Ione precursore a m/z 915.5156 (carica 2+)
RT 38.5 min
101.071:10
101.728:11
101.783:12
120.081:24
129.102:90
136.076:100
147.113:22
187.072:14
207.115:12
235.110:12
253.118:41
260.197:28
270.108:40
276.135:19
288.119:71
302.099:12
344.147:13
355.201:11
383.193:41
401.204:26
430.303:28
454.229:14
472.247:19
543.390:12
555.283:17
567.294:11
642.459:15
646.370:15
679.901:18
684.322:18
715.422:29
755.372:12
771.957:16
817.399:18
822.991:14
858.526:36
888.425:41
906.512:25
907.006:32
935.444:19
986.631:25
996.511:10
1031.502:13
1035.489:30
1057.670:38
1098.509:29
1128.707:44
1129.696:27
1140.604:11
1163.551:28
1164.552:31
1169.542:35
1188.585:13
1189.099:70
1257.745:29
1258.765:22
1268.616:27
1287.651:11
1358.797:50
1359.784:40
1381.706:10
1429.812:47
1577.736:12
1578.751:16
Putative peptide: DATIATEAAKTDVLGLLK (prob. 99%)
Modifications: none
Monoisotopic mass: 1829.0146 Da
Error: +1.1 ppm
Share of listed intensity explained: 52%
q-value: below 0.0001
From protein: Chaperone protein ClpB (clpB, F0R9X4)
Neutral mass: 1829.017 Da
Residues whose order the peaks leave open: D1-A2, T11-D12, G15-L16
Fragment assignments:
| m/z | ion |
|---|---|
| 129.102 | y1-H2O |
| 147.113 | y1 |
| 187.072 | b2 |
| 260.197 | y2 |
| 270.108 | b3-H2O |
| 288.119 | b3 |
| 383.193 | b4-H2O |
| 401.204 | b4 |
| 430.303 | y4 |
| 454.229 | b5-H2O |
| 472.247 | b5 |
| 543.390 | y5 |
| 555.283 | b6-H2O |
| 642.459 | y6 |
| 679.901 | y13^2+ |
| 684.322 | b7-H2O |
| 715.422 | y14^2+ |
| 771.957 | y15^2+ |
| 858.526 | y8 |
| 906.512 | precursor-H2O^2+ |
| 907.006 | precursor-NH3^2+ |
| 986.631 | y9 |
| 1057.670 | y10 |
| 1128.707 | y11 |
| 1188.585 | b12 |
| 1257.745 | y12 |
| 1287.651 | b13 |
| 1358.797 | y13 |
| 1429.812 | y14 |

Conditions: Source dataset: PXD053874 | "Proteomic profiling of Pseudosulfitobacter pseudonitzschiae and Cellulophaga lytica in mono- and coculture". Species in the dataset: Cellulophaga lytica and Pseudosulfitobacter pseudonitzschiae. The digesting enzyme was trypsin. Acquisition details: instrument Orbitrap Exploris 480, fragmentation HCD.